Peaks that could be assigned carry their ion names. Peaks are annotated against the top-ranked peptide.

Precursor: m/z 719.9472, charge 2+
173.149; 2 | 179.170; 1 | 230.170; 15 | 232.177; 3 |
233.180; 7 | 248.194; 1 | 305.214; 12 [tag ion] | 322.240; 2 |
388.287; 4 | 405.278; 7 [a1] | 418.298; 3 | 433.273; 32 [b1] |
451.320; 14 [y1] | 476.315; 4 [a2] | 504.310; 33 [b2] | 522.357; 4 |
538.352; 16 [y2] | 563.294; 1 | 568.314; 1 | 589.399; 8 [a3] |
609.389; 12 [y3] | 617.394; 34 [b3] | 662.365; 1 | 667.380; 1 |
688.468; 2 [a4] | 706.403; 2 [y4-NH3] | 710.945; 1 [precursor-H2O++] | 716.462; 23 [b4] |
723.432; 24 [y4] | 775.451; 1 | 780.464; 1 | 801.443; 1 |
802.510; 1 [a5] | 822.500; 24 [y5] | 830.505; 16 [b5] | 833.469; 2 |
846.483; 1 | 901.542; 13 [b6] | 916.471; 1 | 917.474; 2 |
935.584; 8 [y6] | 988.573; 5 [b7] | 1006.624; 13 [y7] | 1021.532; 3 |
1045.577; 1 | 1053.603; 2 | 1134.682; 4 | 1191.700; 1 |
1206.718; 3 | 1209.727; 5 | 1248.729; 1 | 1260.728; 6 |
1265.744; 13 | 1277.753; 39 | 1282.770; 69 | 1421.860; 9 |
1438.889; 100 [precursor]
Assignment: (+304.21)-QAIVNASK(+304.21) (99%)
Mods: a TMTpro tag on the N-terminus and a TMTpro tag on K8; Molecular formula: C51[13C]14H113N13[15N]4O18; Calculated monoisotopic mass: 1437.8801 Da; Explained intensity: 66%; Cleavages seen: 7 of 7; Protein's organism: Python bivittatus; Precursor neutral mass: 1437.880 Da

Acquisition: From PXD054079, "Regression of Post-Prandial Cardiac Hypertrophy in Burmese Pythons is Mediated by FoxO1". The sample originates from Python bivittatus. Recorded for this sample: material: heart ventricle tissue; mixed: pooled feeding timepoints (TMT multiplex). Enzyme used for proteolysis: trypsin. Instrument: Q Exactive HF-X. Note that fragments of known charge are reported as if singly charged.